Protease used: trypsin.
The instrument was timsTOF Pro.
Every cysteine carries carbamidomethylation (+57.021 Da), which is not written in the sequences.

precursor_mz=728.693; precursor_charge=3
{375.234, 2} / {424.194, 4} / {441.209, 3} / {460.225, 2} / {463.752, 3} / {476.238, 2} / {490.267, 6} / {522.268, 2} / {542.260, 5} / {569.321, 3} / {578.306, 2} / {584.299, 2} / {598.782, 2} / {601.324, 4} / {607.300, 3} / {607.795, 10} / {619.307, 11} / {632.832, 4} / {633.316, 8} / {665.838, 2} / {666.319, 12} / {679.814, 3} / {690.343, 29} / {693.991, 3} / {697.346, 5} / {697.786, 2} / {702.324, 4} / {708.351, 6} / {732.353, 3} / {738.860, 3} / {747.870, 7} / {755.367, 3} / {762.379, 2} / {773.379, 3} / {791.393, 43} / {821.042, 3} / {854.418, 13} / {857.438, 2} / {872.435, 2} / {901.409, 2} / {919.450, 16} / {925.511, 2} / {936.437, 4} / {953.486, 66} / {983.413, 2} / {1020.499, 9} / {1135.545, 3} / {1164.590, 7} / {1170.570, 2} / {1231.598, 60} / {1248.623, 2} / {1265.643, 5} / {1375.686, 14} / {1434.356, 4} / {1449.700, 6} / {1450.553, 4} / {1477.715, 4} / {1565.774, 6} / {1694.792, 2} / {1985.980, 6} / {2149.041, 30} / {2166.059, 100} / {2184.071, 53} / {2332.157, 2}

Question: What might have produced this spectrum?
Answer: VVNQHFEVPNTQTAEDVTR (confident)

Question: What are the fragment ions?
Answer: 375.234 (y3+) | 441.209 (int PNTQ) | 460.225 (y8++) | 490.267 (y4+) | 542.260 (int PNTQT) | 578.306 (b5+) | 607.300 (y11-H2O++) | 607.795 (y11-NH3++) | 619.307 (y5+) | 633.316 (b11++) | 665.838 (y12++) | 690.343 (y6+) | 697.346 (b12++) | 708.351 (b6-NH3+) | 738.860 (b13-H2O++) | 747.870 (b13++) | 773.379 (y7-H2O+) | 791.393 (y7+) | 854.418 (b7+) | 872.435 (y15++) | 919.450 (y8+) | 936.437 (y16++) | 953.486 (b8+) | 1020.499 (y9+) | 1164.590 (b10+) | 1231.598 (y11+) | 1248.623 (b11-NH3+) | 1265.643 (b11+) | 1375.686 (b12-H2O+) | 1477.715 (b13-NH3+) | 1565.774 (b14+) | 1694.792 (b15+) | 2184.071 (parent+)

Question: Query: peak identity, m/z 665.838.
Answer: The peak at m/z 665.838 belongs to y12++, i.e. the last 12 residues (VPNTQTAEDVTR), charge 2+.

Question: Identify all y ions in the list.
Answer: y3, y4, y5, y6, y7, y8, y9, y11, y12, y15 and y16.

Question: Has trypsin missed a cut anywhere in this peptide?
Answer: Count: 0.